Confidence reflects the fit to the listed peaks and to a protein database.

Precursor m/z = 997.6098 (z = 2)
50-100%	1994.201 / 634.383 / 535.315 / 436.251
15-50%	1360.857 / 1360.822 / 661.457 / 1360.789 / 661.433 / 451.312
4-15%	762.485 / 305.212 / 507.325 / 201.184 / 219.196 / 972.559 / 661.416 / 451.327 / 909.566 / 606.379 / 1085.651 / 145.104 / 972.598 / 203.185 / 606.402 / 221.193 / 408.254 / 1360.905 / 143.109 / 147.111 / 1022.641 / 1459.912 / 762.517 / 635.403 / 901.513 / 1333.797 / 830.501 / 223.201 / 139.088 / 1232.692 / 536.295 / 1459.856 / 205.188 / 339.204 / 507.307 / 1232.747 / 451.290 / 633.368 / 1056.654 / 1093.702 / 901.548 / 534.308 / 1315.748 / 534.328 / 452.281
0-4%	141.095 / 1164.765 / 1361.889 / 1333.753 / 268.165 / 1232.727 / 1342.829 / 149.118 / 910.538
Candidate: [+304.2054]-MVVPVAALFTPLK[+304.2054] (99%)
Elemental formula: C81[13C]14H160N20[15N]2O21S | Calculated mass: 1993.2259 Da | Error: -10.5 ppm | Cleavages seen: 10 of 12 | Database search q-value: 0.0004 | Neutral mass: 1993.205 Da | Order not shown by the fragments: P4-V5, P11-L12
Fragment annotation:
b3 634.383
b2 535.315
b1 436.251
y10 1360.857
y3 661.457
y1 451.312
cleaved tag 305.212
a2 507.325
y5 909.566
b8 1085.651
b7 972.598
a3 606.402
a1 408.254
y6 1022.641
y11 1459.912
y4 762.517
b10 1333.797
b5 830.501
internal-PVAA 339.204
b9 1232.747
y7 1093.702
b6 901.548
internal-PVA 268.165
y10-H2O 1342.829

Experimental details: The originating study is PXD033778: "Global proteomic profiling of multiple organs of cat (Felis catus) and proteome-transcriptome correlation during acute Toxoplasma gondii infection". The sample originates from Felis catus. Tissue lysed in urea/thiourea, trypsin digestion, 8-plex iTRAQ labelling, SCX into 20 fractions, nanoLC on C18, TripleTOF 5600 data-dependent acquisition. Experimental condition: time: 7 days post-infection. The proteins underwent trypsin digestion. Acquisition was done on TripleTOF 5600.